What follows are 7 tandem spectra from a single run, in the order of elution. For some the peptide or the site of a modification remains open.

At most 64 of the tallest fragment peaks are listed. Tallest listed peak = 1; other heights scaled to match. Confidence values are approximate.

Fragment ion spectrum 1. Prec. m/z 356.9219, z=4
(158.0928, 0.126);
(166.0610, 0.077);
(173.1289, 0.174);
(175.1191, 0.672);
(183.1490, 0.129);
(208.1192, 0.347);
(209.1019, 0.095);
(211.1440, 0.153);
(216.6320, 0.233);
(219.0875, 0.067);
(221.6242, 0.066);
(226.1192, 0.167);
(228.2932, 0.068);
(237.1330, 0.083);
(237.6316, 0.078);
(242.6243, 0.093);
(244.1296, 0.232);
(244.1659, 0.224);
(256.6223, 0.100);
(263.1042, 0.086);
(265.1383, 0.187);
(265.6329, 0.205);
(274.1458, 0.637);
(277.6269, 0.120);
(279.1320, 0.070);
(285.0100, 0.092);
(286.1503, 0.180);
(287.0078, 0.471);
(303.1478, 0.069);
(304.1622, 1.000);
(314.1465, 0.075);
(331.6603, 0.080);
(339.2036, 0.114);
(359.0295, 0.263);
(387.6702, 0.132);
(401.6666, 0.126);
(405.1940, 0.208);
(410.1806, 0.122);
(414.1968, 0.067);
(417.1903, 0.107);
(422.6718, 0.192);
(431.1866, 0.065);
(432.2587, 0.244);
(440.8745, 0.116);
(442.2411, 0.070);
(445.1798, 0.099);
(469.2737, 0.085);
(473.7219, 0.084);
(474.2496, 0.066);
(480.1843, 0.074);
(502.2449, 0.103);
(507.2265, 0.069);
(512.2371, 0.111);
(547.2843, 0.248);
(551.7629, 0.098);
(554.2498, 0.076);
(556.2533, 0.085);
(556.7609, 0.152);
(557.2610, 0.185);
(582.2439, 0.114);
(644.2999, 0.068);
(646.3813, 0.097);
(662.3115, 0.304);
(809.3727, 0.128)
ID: [+57.0215]-NAHVHFDDKER, 55%; else NAH[+57.0215]VHFDDKER, 10%; else NAHVH[+57.0215]FDDKER, 5%
Too few site-determining ions to place the modification firmly.
Assignments for the leading candidate: {"175.1191": "y1", "304.1622": "y2", "432.2587": "y3", "216.6320": "y3++", "547.2843": "y4", "274.1458": "y4++", "662.3115": "y5", "331.6603": "y5++", "809.3727": "y6", "405.1940": "y6++", "473.7219": "y7++", "158.0928": "y1-NH3", "286.1503": "y2-H2O", "208.1192": "y3-NH3++", "265.1383": "y4-H2O++", "265.6329": "y4-NH3++", "644.2999": "y5-H2O", "431.1866": "b7-NH3++", "209.1019": "int. AH", "237.1330": "int. HV", "244.1296": "int. DK", "263.1042": "int. FD"}

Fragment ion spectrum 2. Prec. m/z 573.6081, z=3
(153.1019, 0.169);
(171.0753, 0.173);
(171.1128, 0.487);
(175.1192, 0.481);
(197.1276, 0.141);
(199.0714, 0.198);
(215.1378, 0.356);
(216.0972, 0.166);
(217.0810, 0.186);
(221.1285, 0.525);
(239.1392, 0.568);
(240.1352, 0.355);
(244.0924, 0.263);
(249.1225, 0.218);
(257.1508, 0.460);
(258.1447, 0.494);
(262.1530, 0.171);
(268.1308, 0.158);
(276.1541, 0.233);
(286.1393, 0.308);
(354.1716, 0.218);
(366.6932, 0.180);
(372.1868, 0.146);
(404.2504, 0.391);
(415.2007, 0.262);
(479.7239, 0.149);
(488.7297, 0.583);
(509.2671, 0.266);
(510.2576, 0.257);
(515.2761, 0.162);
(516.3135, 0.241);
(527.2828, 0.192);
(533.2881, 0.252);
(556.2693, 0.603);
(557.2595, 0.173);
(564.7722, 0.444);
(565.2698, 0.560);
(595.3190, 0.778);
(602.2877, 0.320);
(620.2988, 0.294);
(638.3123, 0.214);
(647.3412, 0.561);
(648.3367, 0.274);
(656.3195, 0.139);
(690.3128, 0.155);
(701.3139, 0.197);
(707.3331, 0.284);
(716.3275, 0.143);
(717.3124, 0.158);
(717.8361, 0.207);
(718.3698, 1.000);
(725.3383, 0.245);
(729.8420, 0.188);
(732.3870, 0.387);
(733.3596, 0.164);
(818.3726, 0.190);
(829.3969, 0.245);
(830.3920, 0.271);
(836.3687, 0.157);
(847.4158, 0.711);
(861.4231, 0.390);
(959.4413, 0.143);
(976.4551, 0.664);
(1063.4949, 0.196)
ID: [+42.0106]-EIKDQSEEANEKEK, 75%
Assignments: {"276.1541": "y2", "404.2504": "y3", "533.2881": "y4", "647.3412": "y5", "718.3698": "y6", "847.4158": "y7", "976.4551": "y8", "488.7297": "y8++", "1063.4949": "y9", "717.8361": "y12++", "656.3195": "b5", "372.1868": "b6++", "258.1447": "y2-H2O", "515.2761": "y4-H2O", "829.3969": "y7-H2O", "830.3920": "y7-NH3", "415.2007": "y7-H2O++", "959.4413": "y8-NH3", "479.7239": "y8-H2O++", "510.2576": "b4-H2O", "638.3123": "b5-H2O", "725.3383": "b6-H2O", "257.1508": "a2", "199.0714": "int. SE-H2O", "216.0972": "int. QS", "217.0810": "int. SE", "244.0924": "int. DQ"}

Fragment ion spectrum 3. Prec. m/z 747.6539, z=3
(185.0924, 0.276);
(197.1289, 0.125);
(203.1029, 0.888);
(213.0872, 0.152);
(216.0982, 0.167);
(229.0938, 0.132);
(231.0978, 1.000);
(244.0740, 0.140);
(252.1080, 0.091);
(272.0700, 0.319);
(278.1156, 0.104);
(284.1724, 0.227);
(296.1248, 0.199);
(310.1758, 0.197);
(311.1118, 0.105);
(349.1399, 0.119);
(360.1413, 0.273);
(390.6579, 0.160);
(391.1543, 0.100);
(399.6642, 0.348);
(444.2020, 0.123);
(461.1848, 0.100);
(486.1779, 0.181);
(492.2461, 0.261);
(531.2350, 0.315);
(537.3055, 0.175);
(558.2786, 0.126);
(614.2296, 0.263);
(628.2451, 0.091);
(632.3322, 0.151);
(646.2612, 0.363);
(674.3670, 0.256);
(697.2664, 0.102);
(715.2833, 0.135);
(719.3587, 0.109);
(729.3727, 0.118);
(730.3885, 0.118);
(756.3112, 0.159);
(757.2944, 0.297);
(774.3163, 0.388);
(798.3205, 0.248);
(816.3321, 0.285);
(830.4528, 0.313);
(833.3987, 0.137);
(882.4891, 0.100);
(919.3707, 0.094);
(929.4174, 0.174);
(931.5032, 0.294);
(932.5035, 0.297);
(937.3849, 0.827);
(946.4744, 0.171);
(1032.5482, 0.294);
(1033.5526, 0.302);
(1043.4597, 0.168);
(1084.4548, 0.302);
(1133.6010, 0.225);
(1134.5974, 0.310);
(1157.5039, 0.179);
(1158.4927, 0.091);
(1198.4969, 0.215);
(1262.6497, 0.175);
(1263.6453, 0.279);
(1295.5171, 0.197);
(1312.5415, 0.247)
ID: QC[+57.0215]SQQT[-18.0106]TLNNFYQDSC[+57.0215]HK, 45%; else QC[+57.0215]S[-18.0106]QQTTLNNFYQDSC[+57.0215]HK, 25%; else QC[+57.0215]SQQTT[-18.0106]LNNFYQDSC[+57.0215]HK, 20%
Too few site-determining ions to place the modification firmly.
Assignments for the leading candidate: {"284.1724": "y2", "444.2020": "y3", "531.2350": "y4", "646.2612": "y5", "774.3163": "y6", "937.3849": "y7", "1084.4548": "y8", "1198.4969": "y9", "1312.5415": "y10", "715.2833": "b6", "816.3321": "b7", "929.4174": "b8", "1043.4597": "b9", "1157.5039": "b10", "756.3112": "y6-H2O", "757.2944": "y6-NH3", "919.3707": "y7-H2O", "1295.5171": "y10-NH3", "272.0700": "b2-NH3", "486.1779": "b4-H2O", "798.3205": "b7-H2O"}

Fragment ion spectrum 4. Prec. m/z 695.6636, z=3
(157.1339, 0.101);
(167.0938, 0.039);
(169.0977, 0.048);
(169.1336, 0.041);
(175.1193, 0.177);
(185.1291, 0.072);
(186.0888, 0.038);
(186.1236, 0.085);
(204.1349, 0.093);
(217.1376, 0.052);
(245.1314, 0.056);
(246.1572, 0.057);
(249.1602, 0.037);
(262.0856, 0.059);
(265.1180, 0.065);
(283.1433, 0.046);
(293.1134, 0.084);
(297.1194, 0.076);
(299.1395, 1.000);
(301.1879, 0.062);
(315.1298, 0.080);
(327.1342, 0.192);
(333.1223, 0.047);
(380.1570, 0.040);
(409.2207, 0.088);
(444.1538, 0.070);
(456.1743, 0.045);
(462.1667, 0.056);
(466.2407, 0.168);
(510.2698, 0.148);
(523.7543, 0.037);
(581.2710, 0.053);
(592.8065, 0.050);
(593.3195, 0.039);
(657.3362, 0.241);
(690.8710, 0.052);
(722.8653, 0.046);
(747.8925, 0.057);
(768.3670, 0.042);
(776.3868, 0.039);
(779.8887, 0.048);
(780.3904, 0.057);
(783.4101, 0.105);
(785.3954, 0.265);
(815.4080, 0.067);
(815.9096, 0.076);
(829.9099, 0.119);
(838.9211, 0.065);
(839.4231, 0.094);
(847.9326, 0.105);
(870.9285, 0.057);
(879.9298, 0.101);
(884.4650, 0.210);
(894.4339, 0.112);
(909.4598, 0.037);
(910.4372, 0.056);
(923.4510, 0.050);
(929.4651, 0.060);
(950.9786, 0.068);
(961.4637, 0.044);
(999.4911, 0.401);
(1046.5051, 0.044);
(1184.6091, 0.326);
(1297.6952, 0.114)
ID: YYEANM[+15.9949]IK[+57.0215]DVQFTYAR, 90%
Monoisotopic mass: 2083.9673 Da | Error: +0.8 ppm | Order not shown by the fragments: none
Assignments: {"175.1193": "y1", "246.1572": "y2", "409.2207": "y3", "510.2698": "y4", "657.3362": "y5", "785.3954": "y6", "884.4650": "y7", "999.4911": "y8", "1184.6091": "y9", "592.8065": "y9++", "1297.6952": "y10", "722.8653": "y11++", "779.8887": "y12++", "815.4080": "y13++", "879.9298": "y14++", "961.4637": "y15++", "327.1342": "b2", "456.1743": "b3", "768.3670": "y6-NH3", "690.8710": "y11-CH4SO++", "747.8925": "y12-CH4SO++", "783.4101": "y13-CH4SO++", "847.9326": "y14-CH4SO++", "870.9285": "y14-H2O++", "929.4651": "y15-CH4SO++", "299.1395": "a2", "186.0888": "int. AN", "262.0856": "int. NM[+15.9949]", "265.1180": "int. TY", "293.1134": "int. YE", "297.1194": "int. EAN-H2O", "315.1298": "int. EAN", "333.1223": "int. ANM[+15.9949]", "462.1667": "int. EANM[+15.9949]", "780.3904": "y12++ iso1", "815.9096": "y13++ iso1"}

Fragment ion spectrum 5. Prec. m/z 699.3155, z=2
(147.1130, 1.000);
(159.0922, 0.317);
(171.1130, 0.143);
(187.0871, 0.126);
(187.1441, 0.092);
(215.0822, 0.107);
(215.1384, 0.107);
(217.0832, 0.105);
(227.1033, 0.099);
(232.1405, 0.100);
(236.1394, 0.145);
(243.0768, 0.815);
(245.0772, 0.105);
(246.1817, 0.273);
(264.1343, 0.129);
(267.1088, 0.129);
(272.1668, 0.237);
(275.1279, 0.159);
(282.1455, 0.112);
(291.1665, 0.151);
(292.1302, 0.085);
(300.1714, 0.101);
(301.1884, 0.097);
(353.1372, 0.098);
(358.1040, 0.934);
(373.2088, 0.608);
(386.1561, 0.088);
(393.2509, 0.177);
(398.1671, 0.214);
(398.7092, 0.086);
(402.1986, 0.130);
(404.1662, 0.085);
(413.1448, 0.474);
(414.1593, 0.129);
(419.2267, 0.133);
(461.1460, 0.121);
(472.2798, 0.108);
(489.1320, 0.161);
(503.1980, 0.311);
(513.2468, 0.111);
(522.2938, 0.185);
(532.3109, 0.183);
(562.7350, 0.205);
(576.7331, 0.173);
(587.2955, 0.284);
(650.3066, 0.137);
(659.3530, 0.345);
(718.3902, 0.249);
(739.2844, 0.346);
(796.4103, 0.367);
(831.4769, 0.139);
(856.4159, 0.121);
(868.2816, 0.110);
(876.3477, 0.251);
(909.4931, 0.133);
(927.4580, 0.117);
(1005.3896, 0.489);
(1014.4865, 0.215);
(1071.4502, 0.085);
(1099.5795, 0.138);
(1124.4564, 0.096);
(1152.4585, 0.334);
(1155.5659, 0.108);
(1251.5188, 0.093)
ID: unassigned

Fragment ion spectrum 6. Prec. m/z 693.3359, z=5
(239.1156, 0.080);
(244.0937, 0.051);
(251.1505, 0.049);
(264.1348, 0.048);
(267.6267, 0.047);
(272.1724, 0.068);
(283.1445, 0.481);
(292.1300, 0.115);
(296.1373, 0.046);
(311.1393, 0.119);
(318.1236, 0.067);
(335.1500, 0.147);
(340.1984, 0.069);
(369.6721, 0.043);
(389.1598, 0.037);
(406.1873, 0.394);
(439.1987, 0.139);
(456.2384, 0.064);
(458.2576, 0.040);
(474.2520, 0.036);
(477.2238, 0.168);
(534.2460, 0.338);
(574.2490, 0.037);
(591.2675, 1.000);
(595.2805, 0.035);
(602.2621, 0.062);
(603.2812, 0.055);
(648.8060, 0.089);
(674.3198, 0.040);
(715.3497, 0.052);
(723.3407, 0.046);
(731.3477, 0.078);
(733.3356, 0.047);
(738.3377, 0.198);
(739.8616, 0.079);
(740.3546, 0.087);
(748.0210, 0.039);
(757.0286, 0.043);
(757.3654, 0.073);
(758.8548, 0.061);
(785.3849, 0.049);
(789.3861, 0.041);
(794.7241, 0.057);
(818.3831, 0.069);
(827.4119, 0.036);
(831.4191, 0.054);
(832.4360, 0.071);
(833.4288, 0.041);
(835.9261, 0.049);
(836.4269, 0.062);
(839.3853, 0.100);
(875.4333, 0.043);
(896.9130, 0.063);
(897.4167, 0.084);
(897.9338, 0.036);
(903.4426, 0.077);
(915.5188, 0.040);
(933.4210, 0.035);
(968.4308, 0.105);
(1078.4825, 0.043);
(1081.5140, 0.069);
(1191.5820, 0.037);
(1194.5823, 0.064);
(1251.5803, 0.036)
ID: FYQYIHDQVGHGAFEPGK[+57.0215]HLIETFGGAAC[+57.0215]R, 40%; else FYQYIHDQVGHGAFEPGKH[+57.0215]LIETFGGAAC[+57.0215]R, 30%
Too few site-determining ions to place the modification firmly.
Assignments for the leading candidate: {"335.1500": "y2", "406.1873": "y3", "477.2238": "y4", "239.1156": "y4++", "534.2460": "y5", "267.6267": "y5++", "591.2675": "y6", "296.1373": "y6++", "738.3377": "y7", "369.6721": "y7++", "839.3853": "y8", "968.4308": "y9", "1081.5140": "y10", "835.9261": "y15++", "311.1393": "b2", "439.1987": "b3", "602.2621": "b4", "715.3497": "b5", "1251.5803": "b10", "723.3407": "b12++", "758.8548": "b13++", "896.9130": "b15++", "757.0286": "b19+++", "1191.5820": "b20++", "794.7241": "b20+++", "875.4333": "b22+++", "318.1236": "y2-NH3", "389.1598": "y3-NH3", "827.4119": "y15-NH3++", "283.1445": "a2", "244.0937": "int. DQ", "251.1505": "int. IH", "264.1348": "int. YQ-CO", "292.1300": "int. YQ", "340.1984": "int. PGK[+57.0215]", "757.3654": "b19+++ iso1", "836.4269": "y15++ iso1", "897.4167": "b15++ iso1"}

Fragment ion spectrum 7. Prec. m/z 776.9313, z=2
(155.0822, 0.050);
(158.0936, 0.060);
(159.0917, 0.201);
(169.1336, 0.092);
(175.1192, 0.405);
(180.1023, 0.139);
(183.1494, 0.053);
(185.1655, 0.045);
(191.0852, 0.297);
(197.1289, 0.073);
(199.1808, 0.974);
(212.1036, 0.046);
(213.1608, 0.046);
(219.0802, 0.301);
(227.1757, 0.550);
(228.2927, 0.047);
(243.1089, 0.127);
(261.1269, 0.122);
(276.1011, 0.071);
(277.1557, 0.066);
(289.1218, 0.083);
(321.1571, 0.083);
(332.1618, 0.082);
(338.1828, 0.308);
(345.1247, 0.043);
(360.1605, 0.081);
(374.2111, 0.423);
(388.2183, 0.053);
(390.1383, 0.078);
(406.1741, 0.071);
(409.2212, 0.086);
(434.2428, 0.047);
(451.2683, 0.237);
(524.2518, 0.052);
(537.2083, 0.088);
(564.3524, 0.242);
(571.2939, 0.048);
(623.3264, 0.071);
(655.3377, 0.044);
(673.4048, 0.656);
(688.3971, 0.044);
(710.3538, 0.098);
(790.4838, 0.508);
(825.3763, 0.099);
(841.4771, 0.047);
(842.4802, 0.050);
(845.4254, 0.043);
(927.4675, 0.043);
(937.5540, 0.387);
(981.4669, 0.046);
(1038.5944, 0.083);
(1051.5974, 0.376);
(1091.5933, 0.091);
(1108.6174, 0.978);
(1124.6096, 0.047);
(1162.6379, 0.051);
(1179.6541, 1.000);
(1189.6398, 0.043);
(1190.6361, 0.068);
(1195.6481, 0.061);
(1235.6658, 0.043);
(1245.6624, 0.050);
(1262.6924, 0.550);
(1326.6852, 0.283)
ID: unidentified

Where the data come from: Sample origin: Bombyx mori. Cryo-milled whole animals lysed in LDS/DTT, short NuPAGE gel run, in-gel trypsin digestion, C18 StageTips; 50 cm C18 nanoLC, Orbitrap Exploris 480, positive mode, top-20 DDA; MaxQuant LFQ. Sample conditions: material: whole animal; time: egg, freshly laid (white); stage: egg. The peptides come from proteins digested with trypsin. These are HCD spectra acquired on Orbitrap Exploris 480.